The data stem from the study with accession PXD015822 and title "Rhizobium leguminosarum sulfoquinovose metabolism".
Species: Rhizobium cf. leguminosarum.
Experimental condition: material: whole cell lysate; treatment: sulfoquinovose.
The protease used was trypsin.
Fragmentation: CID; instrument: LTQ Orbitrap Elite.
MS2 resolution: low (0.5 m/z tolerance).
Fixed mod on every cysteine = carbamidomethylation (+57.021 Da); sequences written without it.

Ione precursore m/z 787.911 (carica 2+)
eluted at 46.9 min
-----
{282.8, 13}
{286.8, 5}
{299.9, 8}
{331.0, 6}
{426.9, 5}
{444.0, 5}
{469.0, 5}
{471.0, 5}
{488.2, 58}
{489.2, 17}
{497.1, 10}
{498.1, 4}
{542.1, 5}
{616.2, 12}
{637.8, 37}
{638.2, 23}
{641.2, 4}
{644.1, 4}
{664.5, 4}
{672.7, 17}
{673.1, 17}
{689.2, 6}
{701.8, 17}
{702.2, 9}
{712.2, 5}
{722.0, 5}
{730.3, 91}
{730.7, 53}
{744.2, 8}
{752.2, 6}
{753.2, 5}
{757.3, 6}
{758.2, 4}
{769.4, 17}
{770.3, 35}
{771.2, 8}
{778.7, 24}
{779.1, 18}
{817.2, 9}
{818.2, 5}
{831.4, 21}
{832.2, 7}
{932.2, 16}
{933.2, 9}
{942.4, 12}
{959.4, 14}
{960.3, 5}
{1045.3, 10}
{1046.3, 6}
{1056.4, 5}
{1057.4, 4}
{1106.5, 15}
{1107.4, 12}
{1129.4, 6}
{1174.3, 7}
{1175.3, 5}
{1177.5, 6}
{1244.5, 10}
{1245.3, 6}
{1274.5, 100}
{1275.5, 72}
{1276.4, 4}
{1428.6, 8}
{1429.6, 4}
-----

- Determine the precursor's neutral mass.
  Using (m/z − 1.00728) × 2, the mass is 1573.807 Da.

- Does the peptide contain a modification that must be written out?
  No modification to report.

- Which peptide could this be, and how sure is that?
  DGKPAFQTGGGLDALK
ID confidence: firm, 99%

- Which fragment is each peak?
  m/z 331.0: y3
m/z 469.0: b5
m/z 616.2: b6 or y6
m/z 637.8: y13 2+
m/z 673.1: y7
m/z 701.8: y14 2+
m/z 712.2: y8-H2O
m/z 730.3: y8
m/z 730.7: y15 2+
m/z 744.2: b7
m/z 778.7: precursor-H2O 2+
m/z 831.4: y9
m/z 832.2: y9 isotope
m/z 942.4: b10-NH3 or y10-NH3
m/z 959.4: y10
m/z 960.3: y10 isotope
m/z 1106.5: y11
m/z 1107.4: y11 isotope
m/z 1129.4: b12
m/z 1177.5: y12
m/z 1244.5: b13
m/z 1245.3: b13 isotope
m/z 1274.5: y13
m/z 1275.5: y13 isotope
m/z 1428.6: b15
m/z 1429.6: b15 isotope

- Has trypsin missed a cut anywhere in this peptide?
  Zero.

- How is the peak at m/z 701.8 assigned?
  Ion: y14 2+. m/z: 701.8. Corresponds to the last 14 residues (KPAFQTGGGLDALK), charge 2+.